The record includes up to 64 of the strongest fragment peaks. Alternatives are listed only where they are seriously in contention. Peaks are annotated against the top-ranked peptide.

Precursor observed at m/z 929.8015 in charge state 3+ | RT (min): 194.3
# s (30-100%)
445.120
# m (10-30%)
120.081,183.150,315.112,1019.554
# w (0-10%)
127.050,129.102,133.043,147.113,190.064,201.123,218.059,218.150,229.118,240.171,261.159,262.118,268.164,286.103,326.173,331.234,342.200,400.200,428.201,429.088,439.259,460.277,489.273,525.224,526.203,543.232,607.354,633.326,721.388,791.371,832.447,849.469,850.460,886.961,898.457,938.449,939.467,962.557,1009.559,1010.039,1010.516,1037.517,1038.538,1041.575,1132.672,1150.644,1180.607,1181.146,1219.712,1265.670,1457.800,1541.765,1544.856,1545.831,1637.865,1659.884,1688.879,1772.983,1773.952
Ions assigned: 147.113 (y1); 218.150 (y2); 331.234 (y3); 460.277 (y4); 721.388 (y6); 1019.554 (y9); 1180.607 (y21++); 218.059 (b2); 315.112 (b3); 428.201 (b4); 791.371 (b7); 938.449 (b8); 1037.517 (b9); 129.102 (y1-H2O); 201.123 (y2-NH3); 133.043 (a1); 190.064 (a2); 400.200 (a4); 268.164 (internal-GPI); 120.081 (imm(F))
Top hit: C[Carbamidomethyl]GPIDLLFVLDSSESIGLQNFEIAK and a sodium ion in place of a proton (+21.982 Da), position not fixed by the fragments, 0.90
Taxon: Homo sapiens; Neutral mass: 2786.383 Da

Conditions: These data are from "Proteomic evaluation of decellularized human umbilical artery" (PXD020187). In terms of species, the sample is from Homo sapiens. Experimental condition: material: umbilical artery; treatment: native (not decellularized). Enzyme: trypsin. Instrument and fragmentation method: LTQ, HCD.